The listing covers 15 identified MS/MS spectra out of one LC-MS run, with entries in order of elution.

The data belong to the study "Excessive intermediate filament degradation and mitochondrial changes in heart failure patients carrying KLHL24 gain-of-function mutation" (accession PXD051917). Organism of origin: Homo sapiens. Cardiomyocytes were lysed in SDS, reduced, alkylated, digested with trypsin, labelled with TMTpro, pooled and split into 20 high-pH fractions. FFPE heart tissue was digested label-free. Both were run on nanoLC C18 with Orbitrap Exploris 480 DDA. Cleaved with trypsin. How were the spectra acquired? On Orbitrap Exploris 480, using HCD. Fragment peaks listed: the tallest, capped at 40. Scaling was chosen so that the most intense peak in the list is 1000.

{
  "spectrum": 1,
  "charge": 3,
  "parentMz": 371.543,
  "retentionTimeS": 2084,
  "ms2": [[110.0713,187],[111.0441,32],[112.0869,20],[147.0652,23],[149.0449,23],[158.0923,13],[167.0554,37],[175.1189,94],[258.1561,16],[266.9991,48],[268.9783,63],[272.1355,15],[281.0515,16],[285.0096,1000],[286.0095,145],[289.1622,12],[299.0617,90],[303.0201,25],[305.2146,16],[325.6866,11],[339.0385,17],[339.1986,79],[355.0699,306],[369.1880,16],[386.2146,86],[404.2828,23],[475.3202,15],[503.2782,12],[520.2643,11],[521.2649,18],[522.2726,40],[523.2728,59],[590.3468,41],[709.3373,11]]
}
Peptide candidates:
* [TMTpro]-VADHPNR 99%
Monoisotopic mass: 1111.6059 Da
Bond coverage: 6 of 6
Peaks accounted for: 110.0713 [imm(H)]; 175.1189 [y1]; 386.2146 [y3]; 523.2728 [y4]; 590.3468 [b3]; 404.2828 [b1]; 112.0869 [imm(R-NH3)]; 305.2146 [tag ion]; 369.1880 [y3-NH3]; 475.3202 [b2]; 272.1355 [y2-NH3]; 158.0923 [y1-NH3]; 289.1622 [y2]; 709.3373 [y6]

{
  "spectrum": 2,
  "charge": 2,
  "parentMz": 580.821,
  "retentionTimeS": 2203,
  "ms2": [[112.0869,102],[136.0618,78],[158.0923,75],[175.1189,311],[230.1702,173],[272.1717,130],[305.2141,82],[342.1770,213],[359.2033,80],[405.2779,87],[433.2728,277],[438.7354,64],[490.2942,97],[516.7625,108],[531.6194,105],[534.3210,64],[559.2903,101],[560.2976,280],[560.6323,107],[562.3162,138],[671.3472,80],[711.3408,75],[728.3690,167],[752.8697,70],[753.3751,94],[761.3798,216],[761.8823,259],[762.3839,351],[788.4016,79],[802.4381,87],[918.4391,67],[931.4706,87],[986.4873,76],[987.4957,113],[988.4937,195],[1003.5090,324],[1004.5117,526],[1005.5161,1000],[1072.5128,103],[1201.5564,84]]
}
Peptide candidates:
* [TMTpro]-QGPAGSPSR 99%
Monoisotopic mass: 1159.6270 Da
Bond coverage: 4 of 8
Peaks accounted for: 175.1189 [y1]; 433.2728 [b1]; 342.1770 [y3-NH3]; 728.3690 [y8]; 112.0869 [imm(R-NH3)]; 490.2942 [b2]; 405.2779 [a1]; 802.4381 [b6]; 305.2141 [tag ion]; 671.3472 [y7]; 359.2033 [y3]; 711.3408 [y8-NH3]; 158.0923 [y1-NH3]

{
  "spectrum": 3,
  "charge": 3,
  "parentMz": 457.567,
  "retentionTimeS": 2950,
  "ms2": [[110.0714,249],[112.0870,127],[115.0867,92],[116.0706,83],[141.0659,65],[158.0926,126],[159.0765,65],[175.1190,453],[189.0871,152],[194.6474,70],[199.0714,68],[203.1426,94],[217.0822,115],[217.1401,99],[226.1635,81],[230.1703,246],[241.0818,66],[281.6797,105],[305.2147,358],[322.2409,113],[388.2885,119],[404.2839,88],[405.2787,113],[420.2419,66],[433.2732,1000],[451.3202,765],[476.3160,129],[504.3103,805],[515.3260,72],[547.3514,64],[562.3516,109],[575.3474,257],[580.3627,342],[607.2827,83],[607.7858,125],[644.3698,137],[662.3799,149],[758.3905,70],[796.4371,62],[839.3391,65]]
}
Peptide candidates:
* [TMTpro]-ARMEEMGSR 90%
Monoisotopic mass: 1369.6767 Da
Bond coverage: 2 of 8
Peaks accounted for: 175.1190 [y1]; 305.2147 [tag ion]; 112.0870 [imm(R-NH3)]; 158.0926 [y1-NH3]; 515.3260 [b2-NH3]; 839.3391 [y7]

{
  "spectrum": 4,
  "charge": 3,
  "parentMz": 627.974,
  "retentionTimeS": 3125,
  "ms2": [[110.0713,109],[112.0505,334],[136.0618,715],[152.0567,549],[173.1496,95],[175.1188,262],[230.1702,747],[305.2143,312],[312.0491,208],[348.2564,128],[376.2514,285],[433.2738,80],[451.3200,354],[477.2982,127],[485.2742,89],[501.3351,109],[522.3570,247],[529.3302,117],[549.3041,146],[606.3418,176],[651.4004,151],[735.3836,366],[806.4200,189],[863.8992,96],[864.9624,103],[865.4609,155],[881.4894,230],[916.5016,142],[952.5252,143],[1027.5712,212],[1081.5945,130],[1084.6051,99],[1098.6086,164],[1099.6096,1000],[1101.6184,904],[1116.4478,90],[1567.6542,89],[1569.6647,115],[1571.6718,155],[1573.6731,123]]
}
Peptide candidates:
* [TMTpro]-QC[Carbamidomethyl]DREYDC[Carbamidomethyl]K[TMTpro] 90%
Monoisotopic mass: 1880.9006 Da
Bond coverage: 2 of 8
Peaks accounted for: 451.3200 [y1]; 305.2143 [tag ion]; 433.2738 [b1]

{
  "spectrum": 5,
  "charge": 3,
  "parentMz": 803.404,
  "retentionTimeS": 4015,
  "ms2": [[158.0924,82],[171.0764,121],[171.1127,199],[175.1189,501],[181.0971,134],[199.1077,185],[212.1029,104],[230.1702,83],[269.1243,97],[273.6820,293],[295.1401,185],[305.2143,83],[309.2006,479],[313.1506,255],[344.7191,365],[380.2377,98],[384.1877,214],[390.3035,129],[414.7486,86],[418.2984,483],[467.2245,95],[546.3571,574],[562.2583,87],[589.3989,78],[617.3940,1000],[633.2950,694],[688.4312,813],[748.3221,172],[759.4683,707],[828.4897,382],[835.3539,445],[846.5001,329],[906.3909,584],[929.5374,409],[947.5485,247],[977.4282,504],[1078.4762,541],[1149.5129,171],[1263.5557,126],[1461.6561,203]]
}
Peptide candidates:
* [TMTpro]-IQAAASTPTNATAASDANTGDR 99%
Monoisotopic mass: 2407.1900 Da
Bond coverage: 17 of 21
Peaks accounted for: 617.3940 [b3]; 688.4312 [b4]; 759.4683 [b5]; 633.2950 [y6]; 906.3909 [y9]; 546.3571 [b2]; 1078.4762 [y11]; 977.4282 [y10]; 175.1189 [y1]; 418.2984 [b1]; 835.3539 [y8]; 929.5374 [b7-H2O]; 828.4897 [b6-H2O]; 846.5001 [b6]; 313.1506 [int(PTN)]; 947.5485 [b7]; 384.1877 [int(PTNA)]; 1461.6561 [y15]; 171.1127 [int(TP-CO)]; 199.1077 [int(TP)]; 295.1401 [int(PTN-H2O)]; 748.3221 [y7]; 1149.5129 [y12]; 181.0971 [int(TP-H2O)]; 390.3035 [a1]; 1263.5557 [y13]; 562.2583 [y5]; 305.2143 [tag ion]; 158.0924 [y1-NH3]; 589.3989 [a3]

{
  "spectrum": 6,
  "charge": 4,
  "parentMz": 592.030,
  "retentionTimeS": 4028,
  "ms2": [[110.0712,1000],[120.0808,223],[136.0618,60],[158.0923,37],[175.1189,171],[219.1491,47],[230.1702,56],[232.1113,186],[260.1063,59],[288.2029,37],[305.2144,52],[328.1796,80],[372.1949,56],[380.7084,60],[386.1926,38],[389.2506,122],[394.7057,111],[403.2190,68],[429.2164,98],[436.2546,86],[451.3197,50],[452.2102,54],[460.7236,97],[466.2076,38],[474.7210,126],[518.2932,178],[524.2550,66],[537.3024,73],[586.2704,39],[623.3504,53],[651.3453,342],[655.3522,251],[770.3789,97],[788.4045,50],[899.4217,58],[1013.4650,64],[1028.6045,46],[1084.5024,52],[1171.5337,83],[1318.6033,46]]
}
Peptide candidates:
* [TMTpro]-MTNHC[Carbamidomethyl]VFSANEDHETIR 99%
Monoisotopic mass: 2364.0912 Da
Bond coverage: 16 of 16
Peaks accounted for: 110.0712 [imm(H)]; 651.3453 [b3]; 655.3522 [y5]; 120.0808 [imm(F)]; 232.1113 [int(C[Carbamidomethyl]V-CO)]; 518.2932 [y4]; 175.1189 [y1]; 474.7210 [b5 2+]; 389.2506 [y3]; 394.7057 [b4 2+]; 770.3789 [y6]; 436.2546 [b1]; 1171.5337 [y10]; 328.1796 [y5 2+]; 537.3024 [b2]; 524.2550 [b6 2+]; 1013.4650 [y8]; 260.1063 [int(C[Carbamidomethyl]V)]; 899.4217 [y7]; 623.3504 [a3]; 1084.5024 [y9]; 305.2144 [tag ion]; 788.4045 [b4]; 1318.6033 [y11]; 586.2704 [y10 2+]; 466.2076 [b5-NH3 2+]; 386.1926 [b4-NH3 2+]; 158.0923 [y1-NH3]; 288.2029 [y2]

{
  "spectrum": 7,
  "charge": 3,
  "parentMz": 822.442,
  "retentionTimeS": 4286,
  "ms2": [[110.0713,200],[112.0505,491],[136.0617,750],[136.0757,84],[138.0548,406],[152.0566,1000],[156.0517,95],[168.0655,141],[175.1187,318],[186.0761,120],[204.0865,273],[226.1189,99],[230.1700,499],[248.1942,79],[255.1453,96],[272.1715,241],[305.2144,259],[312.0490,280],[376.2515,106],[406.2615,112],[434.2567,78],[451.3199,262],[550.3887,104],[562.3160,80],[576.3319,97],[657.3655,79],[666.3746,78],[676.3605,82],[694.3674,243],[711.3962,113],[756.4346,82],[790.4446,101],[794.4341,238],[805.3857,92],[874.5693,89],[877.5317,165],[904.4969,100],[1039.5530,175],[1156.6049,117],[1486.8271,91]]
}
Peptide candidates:
* [TMTpro]-TDK[TMTpro]DTEQPGEVSALGPGR 85%
Monoisotopic mass: 2464.3055 Da
Bond coverage: 5 of 17
Peaks accounted for: 175.1187 [y1]; 305.2144 [tag ion]; 1039.5530 [y11]; 406.2615 [b1]; 576.3319 [b5-H2O 2+]; 756.4346 [y8]; 657.3655 [y7]

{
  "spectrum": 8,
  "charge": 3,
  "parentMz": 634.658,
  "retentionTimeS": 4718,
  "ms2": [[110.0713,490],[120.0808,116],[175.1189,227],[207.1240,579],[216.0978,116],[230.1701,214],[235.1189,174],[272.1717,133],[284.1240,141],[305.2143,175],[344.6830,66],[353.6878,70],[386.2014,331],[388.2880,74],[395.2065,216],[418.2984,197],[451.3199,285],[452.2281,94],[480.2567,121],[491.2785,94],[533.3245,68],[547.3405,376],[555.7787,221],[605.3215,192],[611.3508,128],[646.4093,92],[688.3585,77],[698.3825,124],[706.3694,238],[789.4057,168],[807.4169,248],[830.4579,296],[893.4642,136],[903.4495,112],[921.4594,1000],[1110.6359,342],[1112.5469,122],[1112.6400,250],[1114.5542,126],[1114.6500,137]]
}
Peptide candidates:
* [TMTpro]-IEPADMNESC[Carbamidomethyl]K[TMTpro] 99%
Monoisotopic mass: 1900.9520 Da
Bond coverage: 6 of 10
Peaks accounted for: 547.3405 [b2]; 830.4579 [b5]; 451.3199 [y1]; 418.2984 [b1]; 305.2143 [tag ion]; 611.3508 [y2]; 698.3825 [y3]

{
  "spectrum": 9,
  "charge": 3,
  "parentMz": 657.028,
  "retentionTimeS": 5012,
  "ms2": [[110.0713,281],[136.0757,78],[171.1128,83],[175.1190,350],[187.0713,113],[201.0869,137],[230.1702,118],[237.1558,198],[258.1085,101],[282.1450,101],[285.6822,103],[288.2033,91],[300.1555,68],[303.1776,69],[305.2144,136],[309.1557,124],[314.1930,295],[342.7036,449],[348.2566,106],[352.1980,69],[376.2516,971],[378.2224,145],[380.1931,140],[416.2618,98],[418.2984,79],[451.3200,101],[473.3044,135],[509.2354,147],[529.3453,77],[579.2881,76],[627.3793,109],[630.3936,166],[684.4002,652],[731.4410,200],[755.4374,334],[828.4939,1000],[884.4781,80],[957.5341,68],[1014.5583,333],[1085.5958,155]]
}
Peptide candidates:
* [TMTpro]-APPGGAEAGEPTTLLQR 99%
Monoisotopic mass: 1968.0601 Da
Bond coverage: 15 of 16
Peaks accounted for: 828.4939 [y7]; 376.2516 [b1]; 684.4002 [b5]; 175.1190 [y1]; 755.4374 [b6]; 1014.5583 [y9]; 731.4410 [y6]; 630.3936 [y5]; 1085.5958 [y10]; 509.2354 [int(PPGGAE)]; 380.1931 [int(PPGGA)]; 201.0869 [int(AE)]; 305.2144 [tag ion]; 473.3044 [b2]; 309.1557 [int(PPGG)]; 187.0713 [int(GE)]; 627.3793 [b4]; 348.2566 [a1]; 258.1085 [int(GAE)]; 282.1450 [int(PTT-H2O)]; 416.2618 [y3]; 884.4781 [b7]; 529.3453 [y4]; 303.1776 [y2]; 300.1555 [int(PTT)]; 957.5341 [y8]

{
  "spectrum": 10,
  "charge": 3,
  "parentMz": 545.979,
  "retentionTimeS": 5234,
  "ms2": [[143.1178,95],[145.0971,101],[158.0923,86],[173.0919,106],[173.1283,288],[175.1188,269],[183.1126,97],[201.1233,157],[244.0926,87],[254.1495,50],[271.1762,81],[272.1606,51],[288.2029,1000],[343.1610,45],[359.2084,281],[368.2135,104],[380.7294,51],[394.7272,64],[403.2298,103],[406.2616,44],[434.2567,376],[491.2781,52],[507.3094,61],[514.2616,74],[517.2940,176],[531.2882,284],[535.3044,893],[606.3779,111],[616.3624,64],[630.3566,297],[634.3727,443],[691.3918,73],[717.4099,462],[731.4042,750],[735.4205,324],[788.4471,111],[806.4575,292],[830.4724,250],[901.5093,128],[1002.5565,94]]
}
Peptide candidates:
* [TMTpro]-ETVTAVTVQDLR 99%
Monoisotopic mass: 1634.9164 Da
Bond coverage: 11 of 11
Peaks accounted for: 288.2029 [y2]; 535.3044 [b2]; 731.4042 [y6]; 717.4099 [b4-H2O]; 634.3727 [b3]; 434.2567 [b1]; 735.4205 [b4]; 630.3566 [y5]; 806.4575 [b5]; 173.1283 [int(TV-CO)]; 531.2882 [y4]; 175.1188 [y1]; 830.4724 [y7]; 517.2940 [b2-H2O]; 201.1233 [int(TV)]; 901.5093 [y8]; 606.3779 [a3]; 788.4471 [b5-H2O]; 173.0919 [int(TA)]; 403.2298 [y3]; 145.0971 [int(TA-CO)]; 183.1126 [int(TV-H2O)]; 1002.5565 [y9]; 244.0926 [int(QD)]; 158.0923 [y1-NH3]; 271.1762 [y2-NH3]; 514.2616 [y4-NH3]; 616.3624 [b3-H2O]; 507.3094 [a2]; 272.1606 [int(VTA)]; 254.1495 [int(VTA-H2O)]; 343.1610 [int(VQD)]; 406.2616 [a1]

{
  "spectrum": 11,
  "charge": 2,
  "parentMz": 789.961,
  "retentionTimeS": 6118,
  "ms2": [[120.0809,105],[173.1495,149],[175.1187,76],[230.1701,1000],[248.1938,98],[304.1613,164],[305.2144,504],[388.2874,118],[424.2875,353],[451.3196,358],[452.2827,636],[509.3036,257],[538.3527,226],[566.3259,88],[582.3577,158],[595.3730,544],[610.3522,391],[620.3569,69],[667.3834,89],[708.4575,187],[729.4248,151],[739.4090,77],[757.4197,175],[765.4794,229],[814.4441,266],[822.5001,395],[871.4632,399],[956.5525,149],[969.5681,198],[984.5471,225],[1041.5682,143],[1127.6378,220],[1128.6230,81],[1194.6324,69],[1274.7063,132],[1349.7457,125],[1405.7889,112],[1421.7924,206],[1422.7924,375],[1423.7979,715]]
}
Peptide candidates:
* [TMTpro]-FGTFGGLGSK[TMTpro] 99%
Monoisotopic mass: 1577.9063 Da
Bond coverage: 9 of 9
Peaks accounted for: 452.2827 [b1]; 595.3730 [y3]; 305.2144 [tag ion]; 871.4632 [b6]; 822.5001 [y6]; 610.3522 [b3]; 451.3196 [y1]; 424.2875 [a1]; 814.4441 [b5]; 509.3036 [b2]; 765.4794 [y5]; 538.3527 [y2]; 984.5471 [b7]; 1127.6378 [y9]; 969.5681 [y7]; 708.4575 [y4]; 757.4197 [b4]; 582.3577 [a3]; 729.4248 [a4]; 956.5525 [a7]; 1041.5682 [b8]; 120.0809 [imm(F)]; 739.4090 [b4-H2O]

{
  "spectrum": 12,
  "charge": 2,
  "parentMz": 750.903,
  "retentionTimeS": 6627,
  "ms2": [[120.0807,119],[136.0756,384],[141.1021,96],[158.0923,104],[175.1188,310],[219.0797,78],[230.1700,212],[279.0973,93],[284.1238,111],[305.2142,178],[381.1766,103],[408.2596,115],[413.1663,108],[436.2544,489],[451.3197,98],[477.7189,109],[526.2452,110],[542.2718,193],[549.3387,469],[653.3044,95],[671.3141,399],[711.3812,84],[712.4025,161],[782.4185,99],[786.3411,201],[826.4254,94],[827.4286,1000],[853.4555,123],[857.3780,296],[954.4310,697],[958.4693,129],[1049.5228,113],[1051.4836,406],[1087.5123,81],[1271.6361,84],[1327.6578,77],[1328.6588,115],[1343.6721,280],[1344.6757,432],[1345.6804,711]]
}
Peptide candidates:
* [TMTpro]-FGMAAALAGTMR 90%
Monoisotopic mass: 1499.7913 Da
Bond coverage: 5 of 11
Peaks accounted for: 175.1188 [y1]; 305.2142 [tag ion]; 853.4555 [b6]; 120.0807 [imm(F)]; 1049.5228 [y11]; 158.0923 [y1-NH3]; 782.4185 [b5]; 711.3812 [b4]
Likely also present: [TMTpro]-MLYDMENPPADEYFGR/3 at m/z 751.35, with 542.2718 [y4]; 549.3387 [b2]; 671.3141 [y5]; 712.4025 [b3]; 786.3411 [y6]; 827.4286 [b4]; 857.3780 [y7]; 954.4310 [y8]; 958.4693 [b5]; 1051.4836 [y9]; 1087.5123 [b6]

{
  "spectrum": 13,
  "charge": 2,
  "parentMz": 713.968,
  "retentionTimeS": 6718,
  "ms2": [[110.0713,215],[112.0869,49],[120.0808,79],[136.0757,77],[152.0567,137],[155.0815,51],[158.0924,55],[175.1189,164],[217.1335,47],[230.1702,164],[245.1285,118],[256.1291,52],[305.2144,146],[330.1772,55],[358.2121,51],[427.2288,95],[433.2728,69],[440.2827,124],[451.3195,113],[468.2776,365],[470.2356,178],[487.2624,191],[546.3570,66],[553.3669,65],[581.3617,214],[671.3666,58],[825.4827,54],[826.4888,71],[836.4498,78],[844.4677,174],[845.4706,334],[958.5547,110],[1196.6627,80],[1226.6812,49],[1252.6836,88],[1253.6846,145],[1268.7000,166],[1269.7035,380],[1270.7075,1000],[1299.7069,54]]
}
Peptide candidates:
* [TMTpro]-GAIIGFIK[TMTpro] 90%
Monoisotopic mass: 1425.9205 Da
Bond coverage: 3 of 7
Peaks accounted for: 305.2144 [tag ion]; 451.3195 [y1]; 120.0808 [imm(F)]; 433.2728 [b2]; 546.3570 [b3]

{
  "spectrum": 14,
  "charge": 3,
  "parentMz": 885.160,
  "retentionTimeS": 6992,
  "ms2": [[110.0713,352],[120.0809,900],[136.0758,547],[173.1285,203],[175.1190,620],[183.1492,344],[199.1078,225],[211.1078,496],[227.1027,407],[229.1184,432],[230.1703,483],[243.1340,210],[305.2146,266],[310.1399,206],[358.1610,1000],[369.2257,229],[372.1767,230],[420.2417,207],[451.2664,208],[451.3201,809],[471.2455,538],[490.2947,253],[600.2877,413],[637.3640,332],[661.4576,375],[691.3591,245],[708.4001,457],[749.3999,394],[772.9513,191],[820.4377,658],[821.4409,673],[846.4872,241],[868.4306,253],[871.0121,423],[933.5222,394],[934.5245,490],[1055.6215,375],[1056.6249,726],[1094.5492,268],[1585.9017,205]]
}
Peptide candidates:
* [Acetyl]-SVELEEALPVTTAEGMAK[TMTpro]K[TMTpro] 90%
Monoisotopic mass: 2652.4541 Da
Bond coverage: 7 of 18
Peaks accounted for: 358.1610 [b3]; 451.3201 [y1]; 471.2455 [b4]; 211.1078 [b2-H2O]; 229.1184 [b2]; 871.0121 [y11 2+]; 600.2877 [b5]; 305.2146 [tag ion]; 372.1767 [int(ELE)]; 772.9513 [y9 2+]
Likely also present: [TMTpro]-NAFAC[Carbamidomethyl]FDEEATGTIQEDYLR/3 at m/z 885.42, with 175.1190 [y1]; 451.2664 [y3]; 490.2947 [b2]; 637.3640 [b3]; 708.4001 [b4]; 868.4306 [b5]; 1094.5492 [y9]

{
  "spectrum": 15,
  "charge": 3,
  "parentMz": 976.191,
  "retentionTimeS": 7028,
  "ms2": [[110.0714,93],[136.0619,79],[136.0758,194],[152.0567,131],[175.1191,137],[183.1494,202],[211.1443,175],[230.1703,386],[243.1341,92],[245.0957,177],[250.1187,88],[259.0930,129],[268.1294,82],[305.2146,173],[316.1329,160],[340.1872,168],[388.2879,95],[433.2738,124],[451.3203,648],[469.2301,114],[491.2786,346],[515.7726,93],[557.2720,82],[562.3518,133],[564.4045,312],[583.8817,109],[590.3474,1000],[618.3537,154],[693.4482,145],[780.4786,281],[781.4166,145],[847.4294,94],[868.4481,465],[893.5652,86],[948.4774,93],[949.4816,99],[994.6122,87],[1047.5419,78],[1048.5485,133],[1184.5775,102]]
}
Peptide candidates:
* [TMTpro]-GEVPC[Carbamidomethyl]TVTSASPLEEATLSELK[TMTpro] 99%
Monoisotopic mass: 2925.5502 Da
Bond coverage: 11 of 21
Peaks accounted for: 590.3474 [b3]; 451.3203 [y1]; 491.2786 [b2]; 564.4045 [y2]; 780.4786 [y4]; 183.1494 [int(PL-CO)]; 211.1443 [int(PL)]; 305.2146 [tag ion]; 340.1872 [int(PLE)]; 693.4482 [y3]; 562.3518 [a3]; 259.0930 [int(EE)]; 469.2301 [int(PLEE)]; 949.4816 [b6 iso1]; 847.4294 [b5]; 948.4774 [b6]; 243.1341 [int(LE)]; 994.6122 [y6]; 893.5652 [y5]; 1047.5419 [b7]